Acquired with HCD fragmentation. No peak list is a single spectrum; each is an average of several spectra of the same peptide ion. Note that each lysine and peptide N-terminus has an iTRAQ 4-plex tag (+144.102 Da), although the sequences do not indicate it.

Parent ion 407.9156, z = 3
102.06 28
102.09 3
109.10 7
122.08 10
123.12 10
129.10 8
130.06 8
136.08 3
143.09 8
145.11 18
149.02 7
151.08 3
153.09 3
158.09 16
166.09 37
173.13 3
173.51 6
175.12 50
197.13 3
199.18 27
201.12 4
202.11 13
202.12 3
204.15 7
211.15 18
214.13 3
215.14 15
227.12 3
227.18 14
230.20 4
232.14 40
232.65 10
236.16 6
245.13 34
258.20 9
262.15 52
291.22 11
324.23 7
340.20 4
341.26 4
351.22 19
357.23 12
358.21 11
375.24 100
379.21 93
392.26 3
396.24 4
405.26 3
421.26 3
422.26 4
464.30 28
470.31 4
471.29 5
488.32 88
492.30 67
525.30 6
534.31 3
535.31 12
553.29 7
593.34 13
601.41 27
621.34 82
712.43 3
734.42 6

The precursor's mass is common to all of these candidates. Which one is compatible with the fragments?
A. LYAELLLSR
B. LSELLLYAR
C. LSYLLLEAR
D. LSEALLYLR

LYAELLLSR, choice A. Series b and y, matched ions: 10 for A, 2 for B, 2 for C and 2 for D.

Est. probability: 99%
Fragment assignments: 175.12 y1, 262.15 y2, 375.24 y3, 488.32 y4, 601.41 y5, 258.20 b1, 421.26 b2, 492.30 b3, 621.34 b4, 734.42 b5, 158.09 y1-NH3, 245.13 y2-NH3, 357.23 y3-H2O, 358.21 y3-NH3, 470.31 y4-H2O, 471.29 y4-NH3, 712.43 y6-H2O, 230.20 a1, 464.30 a3, 593.34 a4, 173.13 int. LS-CO, 199.18 int. LL-CO, 201.12 int. LS, 227.18 int. LL, 102.06 Imm-E, 136.08 Imm-Y, 145.11 tag ion